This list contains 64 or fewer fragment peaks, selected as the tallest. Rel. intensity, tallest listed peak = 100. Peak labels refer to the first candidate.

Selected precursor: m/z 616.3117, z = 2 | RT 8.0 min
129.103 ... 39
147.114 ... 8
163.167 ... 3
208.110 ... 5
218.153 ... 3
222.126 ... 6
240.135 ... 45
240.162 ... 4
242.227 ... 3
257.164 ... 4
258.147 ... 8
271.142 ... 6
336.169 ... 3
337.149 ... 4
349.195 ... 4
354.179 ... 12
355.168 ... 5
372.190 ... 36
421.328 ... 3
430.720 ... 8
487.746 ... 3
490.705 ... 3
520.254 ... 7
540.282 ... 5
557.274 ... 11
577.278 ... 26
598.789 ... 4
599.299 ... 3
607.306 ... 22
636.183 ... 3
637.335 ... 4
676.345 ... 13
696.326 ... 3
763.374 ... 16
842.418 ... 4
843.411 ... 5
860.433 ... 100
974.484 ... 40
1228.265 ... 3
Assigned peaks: 147.114 = y1 +K; 218.153 = y2 +A; 349.195 = y3 +M; 520.254 = y5 +GN; 577.278 = y6 +G; 676.345 = y7 +V; 763.374 = y8 +S; 860.433 = y9 +P; 430.720 = y9^2; 974.484 = y10 +N; 487.746 = y10^2; 258.147 = b2 +EK; 372.190 = b3 +N; 129.103 = y1-18; 842.418 = y9-18; 843.411 = y9-17; 240.135 = b2-18; 354.179 = b3-18; 355.168 = b3-17; 637.335 = b6-18; 607.306 = p-18^2
Proposed sequence: EKNPSVGGNMAK
Assignment confidence: confident, 99%
Also possible: none close
PTMs: none | Formula: C50H86N16O18S | Calculated monoisotopic mass: 1230.6027 Da | From protein: 4Fe-4S dicluster domain-containing protein (GFC01_12465, A0A6N7ISM0) | Residues: 171-182 | Precursor neutral mass: 1230.609 Da | Termini: one end was not made by the enzyme

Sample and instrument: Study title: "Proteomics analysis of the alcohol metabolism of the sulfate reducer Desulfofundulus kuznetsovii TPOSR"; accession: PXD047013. The sample analysed here came from Desulfofundulus sp. TPOSR. Conditions of this sample: strain: TPOSR (DSM 110707); genome: GCF_011393055.1; material: cells; treatment: methanol (20 mM) as electron donor; time: mid-exponential phase. For digestion, trypsin was used. Tandem mass spectra were obtained on Orbitrap Exploris 480 by means of HCD fragmentation.